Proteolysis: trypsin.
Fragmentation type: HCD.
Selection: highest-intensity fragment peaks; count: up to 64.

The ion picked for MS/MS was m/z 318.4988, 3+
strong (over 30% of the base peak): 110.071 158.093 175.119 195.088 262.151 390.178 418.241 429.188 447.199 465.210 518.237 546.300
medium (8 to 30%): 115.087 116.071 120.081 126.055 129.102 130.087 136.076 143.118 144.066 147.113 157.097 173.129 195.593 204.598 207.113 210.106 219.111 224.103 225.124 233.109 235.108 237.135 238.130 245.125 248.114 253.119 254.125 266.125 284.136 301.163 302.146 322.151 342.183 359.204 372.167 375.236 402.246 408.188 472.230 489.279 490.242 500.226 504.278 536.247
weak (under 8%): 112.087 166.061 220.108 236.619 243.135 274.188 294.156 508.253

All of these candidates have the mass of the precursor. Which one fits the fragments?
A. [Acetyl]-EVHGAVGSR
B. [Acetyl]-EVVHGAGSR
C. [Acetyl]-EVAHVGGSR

Choose A, [Acetyl]-EVHGAVGSR. How many b and y ions does each candidate match? 11 for A, 3 for B and 4 for C.

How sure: 99%
Peak assignments:
m/z 175.12: y1 +R
m/z 262.15: y2 +S
m/z 418.24: y4 +VG
m/z 489.28: y5 +A
m/z 546.30: y6 +G
m/z 342.18: y7^2+ +H
m/z 408.19: b3 +[Acetyl]-EVH
m/z 204.60: b3^2+
m/z 465.21: b4 +G
m/z 233.11: b4^2+
m/z 536.25: b5 +A
m/z 158.09: y1-17
m/z 245.13: y2-17
m/z 301.16: y3-18
m/z 302.15: y3-17
m/z 253.12: b2-18
m/z 390.18: b3-18
m/z 195.59: b3-18^2+
m/z 447.20: b4-18
m/z 224.10: b4-18^2+
m/z 518.24: b5-18
m/z 144.07: a1
m/z 243.14: a2
m/z 508.25: a5
m/z 129.10: int(VG-28)
m/z 157.10: int(VG)
m/z 195.09: int(HG)
m/z 237.14: int(VH)
m/z 266.13: int(HGA)
m/z 294.16: int(VHG)
m/z 110.07: H immonium
m/z 112.09: R-17 immonium